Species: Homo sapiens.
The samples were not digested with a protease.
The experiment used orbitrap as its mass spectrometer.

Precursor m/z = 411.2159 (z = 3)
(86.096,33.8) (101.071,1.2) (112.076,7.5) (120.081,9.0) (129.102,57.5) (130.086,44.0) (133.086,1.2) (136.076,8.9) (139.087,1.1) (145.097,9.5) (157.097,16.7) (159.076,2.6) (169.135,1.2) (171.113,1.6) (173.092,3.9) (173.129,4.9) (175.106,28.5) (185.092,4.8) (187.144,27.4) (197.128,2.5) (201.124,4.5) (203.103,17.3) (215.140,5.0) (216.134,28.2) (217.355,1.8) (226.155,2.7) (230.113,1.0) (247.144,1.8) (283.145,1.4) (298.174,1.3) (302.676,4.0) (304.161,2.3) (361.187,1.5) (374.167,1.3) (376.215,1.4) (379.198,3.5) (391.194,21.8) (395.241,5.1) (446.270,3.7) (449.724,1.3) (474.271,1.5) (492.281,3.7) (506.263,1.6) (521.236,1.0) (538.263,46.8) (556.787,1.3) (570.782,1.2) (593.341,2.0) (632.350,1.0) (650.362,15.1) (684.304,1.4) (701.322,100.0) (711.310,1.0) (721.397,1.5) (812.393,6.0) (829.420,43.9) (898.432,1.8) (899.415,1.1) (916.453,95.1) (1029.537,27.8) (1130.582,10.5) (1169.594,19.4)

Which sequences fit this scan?
TTISKYFSER
Probability correct: 0.99

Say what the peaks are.
701.322 y5
916.453 y7
538.263 y4
829.420 y6
86.096 L/I immonium
175.106 a2
216.134 int(SK)
1029.537 y8
187.144 int(TI-28)
391.194 y3
203.103 b2
1130.582 y9
120.081 F immonium
136.076 Y immonium
812.393 y6-17
215.140 int(TI)
173.129 int(IS-28)
185.092 b2-18
201.124 int(IS)
492.281 int(ISKY)
379.198 int(SKY)
197.128 int(TI-18)
304.161 y2
506.263 y8-18(2+)
361.187 int(SKY-18)
684.304 y5-17
556.787 y9-18(2+)
449.724 y7-18(2+)
374.167 y3-17
298.174 b3-18
521.236 y4-17
Another precursor seems to contribute: TAGFTIGR, 2+, precursor 411.73. Ions: b2 173.092, b3 230.113, y4 446.270, y5 593.341, y6 650.362, y7 721.397